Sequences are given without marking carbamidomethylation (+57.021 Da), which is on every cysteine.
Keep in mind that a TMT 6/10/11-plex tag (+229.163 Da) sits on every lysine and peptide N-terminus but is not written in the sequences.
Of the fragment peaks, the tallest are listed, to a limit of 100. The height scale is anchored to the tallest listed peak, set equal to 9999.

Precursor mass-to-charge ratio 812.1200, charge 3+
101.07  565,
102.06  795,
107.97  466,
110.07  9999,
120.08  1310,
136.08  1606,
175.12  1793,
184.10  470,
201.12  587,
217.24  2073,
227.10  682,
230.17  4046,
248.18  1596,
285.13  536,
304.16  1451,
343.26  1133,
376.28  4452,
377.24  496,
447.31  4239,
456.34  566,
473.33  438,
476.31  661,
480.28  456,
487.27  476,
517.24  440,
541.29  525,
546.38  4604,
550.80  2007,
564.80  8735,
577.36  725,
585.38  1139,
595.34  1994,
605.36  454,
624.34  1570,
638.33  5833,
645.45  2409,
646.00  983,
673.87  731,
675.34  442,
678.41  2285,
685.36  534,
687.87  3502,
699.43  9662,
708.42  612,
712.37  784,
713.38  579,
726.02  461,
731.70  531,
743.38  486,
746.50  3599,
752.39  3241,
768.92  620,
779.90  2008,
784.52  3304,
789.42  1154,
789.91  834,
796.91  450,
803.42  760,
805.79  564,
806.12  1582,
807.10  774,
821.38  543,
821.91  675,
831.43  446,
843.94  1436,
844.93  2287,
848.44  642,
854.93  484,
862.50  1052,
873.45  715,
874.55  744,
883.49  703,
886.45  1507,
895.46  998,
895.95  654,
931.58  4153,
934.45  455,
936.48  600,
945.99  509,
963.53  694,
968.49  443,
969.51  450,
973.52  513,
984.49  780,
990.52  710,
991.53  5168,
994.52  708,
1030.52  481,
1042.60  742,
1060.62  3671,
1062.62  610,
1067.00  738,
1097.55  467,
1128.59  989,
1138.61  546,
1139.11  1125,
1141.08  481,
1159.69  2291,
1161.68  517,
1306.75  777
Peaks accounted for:
Imm-Q: 101.07
Imm-E: 102.06
Imm-H: 110.07
Imm-F: 120.08
int(VT): 201.12
intact tag: 230.17
int(HF): 285.13
y1: 376.28
b1: 377.24
y2: 447.31
b2: 476.31
y3: 546.38
b8^2+: 564.80
b3: 577.36
b9^2+: 638.33
y4: 645.45
b4: 678.41
b10^2+: 687.87
b11-H2O^2+: 743.38
y5: 746.50
b11^2+: 752.39
p-H2O^3+: 806.12
b13^2+: 844.93
b6: 862.50
y6: 874.55
b14-H2O^2+: 886.45
b14^2+: 895.46
y7: 931.58
b15-NH3^2+: 936.48
b7-H2O: 973.52
b7: 991.53
b16^2+: 994.52
y8: 1060.62
b8: 1128.59
y9: 1159.69
y10: 1306.75
Putative peptide: FVTTPSEHFVEGQTVVAK (firm, 99%)
Elemental formula: C106[13C]8H178N24[15N]2O32; Theoretical neutral mass: 2433.3310 Da; Mass error: +3.0 ppm; Cleavages seen: 16 of 17; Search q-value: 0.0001; Neutral mass: 2433.338 Da; Residues whose order the peaks leave open: P5-S6

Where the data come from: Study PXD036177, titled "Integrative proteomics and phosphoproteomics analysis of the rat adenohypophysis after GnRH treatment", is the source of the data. Species sampled: Rattus norvegicus. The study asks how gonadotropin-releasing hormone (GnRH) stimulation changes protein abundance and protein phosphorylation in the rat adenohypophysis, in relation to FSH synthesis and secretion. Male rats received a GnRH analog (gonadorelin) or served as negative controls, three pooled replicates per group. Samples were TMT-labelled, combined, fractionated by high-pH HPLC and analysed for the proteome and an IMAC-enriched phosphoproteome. Sample details: material: adenohypophysis; multiplexed conditions: negative control and GnRH (gonadorelin) treated. Digestion enzyme: trypsin. Measured on Q Exactive HF (HCD).